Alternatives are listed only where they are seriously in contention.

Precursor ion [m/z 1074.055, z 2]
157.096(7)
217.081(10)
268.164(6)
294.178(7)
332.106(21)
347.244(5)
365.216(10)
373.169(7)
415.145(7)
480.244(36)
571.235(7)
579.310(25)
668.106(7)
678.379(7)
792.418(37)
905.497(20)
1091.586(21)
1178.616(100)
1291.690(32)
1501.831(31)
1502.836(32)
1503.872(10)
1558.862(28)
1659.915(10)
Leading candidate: GVTDDTGPLLSWINVVDAFK, firm, 99%
Monoisotopic mass: 2146.0946 Da | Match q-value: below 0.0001 | Protein: Cys-Gly metallodipeptidase DUG1 (DUG1, P43616) | Organism: Saccharomyces cerevisiae | Observed mass: 2146.095 Da | Order taken from the database: G1-V2, T3-D4, P8-L9, F19-K20
Assignments: 294.178 y2 +FK, 365.216 y3 +A, 480.244 y4 +D, 579.310 y5 +V, 678.379 y6 +V, 792.418 y7 +N, 905.497 y8 +I, 1091.586 y9 +W, 1178.616 y10 +S, 1291.690 y11 +L, 1501.831 y13 +PL, 1558.862 y14 +G, 1659.915 y15 +T, 157.096 b2 +GV, 373.169 b4 +TD, 571.235 b6-H2O, 217.081 int. TD, 268.164 int. GPL, 332.106 int. TDD, 1502.836 y13 isotope

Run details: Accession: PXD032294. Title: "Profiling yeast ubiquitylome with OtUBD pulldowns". The sample was prepared from Saccharomyces cerevisiae. Experimental condition: material: whole cell lysate, affinity pulldown eluate; medium: YPD; time: mid-exponential phase. Digestion: trypsin. The instrument was Q Exactive.